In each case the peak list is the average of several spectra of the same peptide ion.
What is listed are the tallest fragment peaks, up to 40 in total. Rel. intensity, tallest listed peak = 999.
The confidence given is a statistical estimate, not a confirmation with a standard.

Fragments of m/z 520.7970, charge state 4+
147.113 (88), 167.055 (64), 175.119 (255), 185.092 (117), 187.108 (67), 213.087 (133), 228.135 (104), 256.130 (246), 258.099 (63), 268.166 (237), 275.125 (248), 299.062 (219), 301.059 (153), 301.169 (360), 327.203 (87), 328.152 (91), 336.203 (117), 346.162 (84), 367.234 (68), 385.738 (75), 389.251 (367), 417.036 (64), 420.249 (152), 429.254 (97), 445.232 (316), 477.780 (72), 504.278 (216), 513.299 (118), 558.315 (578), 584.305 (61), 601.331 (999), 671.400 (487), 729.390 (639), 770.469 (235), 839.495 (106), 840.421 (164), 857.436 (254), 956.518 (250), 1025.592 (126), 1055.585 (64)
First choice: HHAVILVSPAVVQGAPDITR (0.99)
PTMs: none
Formula: C93H154N28O26
Calculated mass: 2079.1589 Da
Intensity explained: 89%
Bond coverage: 15 of 19
Residues the ladder does not order: V12-Q13, G14-A15, I18-T19
Marked peaks: 175.12 = y_1; 185.09 = internal SP; 187.11 = internal VS; 213.09 = internal PD; 228.14 = internal VQ; 256.13 = internal SPA; 268.17 = internal PAV; 275.13 = b_2; 301.17 = y_5^2+; 327.20 = internal VVQ; 328.15 = b_3-H2O; 336.20 = b_6^2+; 346.16 = b_3; 367.23 = internal PAVV; 385.74 = b_7^2+; 389.25 = y_3; 420.25 = b_8-H2O^2+; 429.25 = b_8^2+; 445.23 = b_4; 477.78 = b_9^2+; 504.28 = y_4; 513.30 = b_10^2+; 558.32 = b_5; 584.31 = y_5-NH3; 601.33 = y_5; 671.40 = b_6; 729.39 = y_7; 770.47 = b_7; 839.50 = b_8-H2O; 840.42 = y_8-NH3; 956.52 = y_9; 1025.59 = b_10; 1055.59 = y_10

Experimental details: Sample organism: Escherichia coli. Peptide fragmentation: HCD.